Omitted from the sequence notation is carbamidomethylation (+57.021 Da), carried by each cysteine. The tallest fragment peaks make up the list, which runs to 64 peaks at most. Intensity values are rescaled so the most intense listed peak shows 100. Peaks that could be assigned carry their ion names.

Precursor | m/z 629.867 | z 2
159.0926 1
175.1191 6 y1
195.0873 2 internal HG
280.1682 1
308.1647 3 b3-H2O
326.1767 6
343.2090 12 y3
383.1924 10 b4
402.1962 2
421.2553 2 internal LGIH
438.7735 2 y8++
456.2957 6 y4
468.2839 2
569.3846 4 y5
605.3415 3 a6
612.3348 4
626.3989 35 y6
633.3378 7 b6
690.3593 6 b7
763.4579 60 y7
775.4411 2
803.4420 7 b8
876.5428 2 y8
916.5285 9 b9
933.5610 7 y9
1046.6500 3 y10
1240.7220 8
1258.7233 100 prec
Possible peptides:
#1 (pyro)-QTLGIHGLLPAR, firm, 99%
Mods: cyclisation to pyroglutamate on the N-terminus; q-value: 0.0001; Stretches of unproven order: Q1-T2, P10-A11

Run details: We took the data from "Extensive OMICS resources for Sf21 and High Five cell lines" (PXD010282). Species in the dataset: Spodoptera frugiperda and Trichoplusia ni. Sample conditions: strain: High Five; material: cells; extract: tryptic peptides, high pH reversed-phase prefractionated; method: MaxQuant Andromeda peak list, HCD FTMS. Proteolytic enzyme: trypsin. These are deconvoluted peaks, so an ion of higher charge, the precursor included, can appear at its 1+ m/z.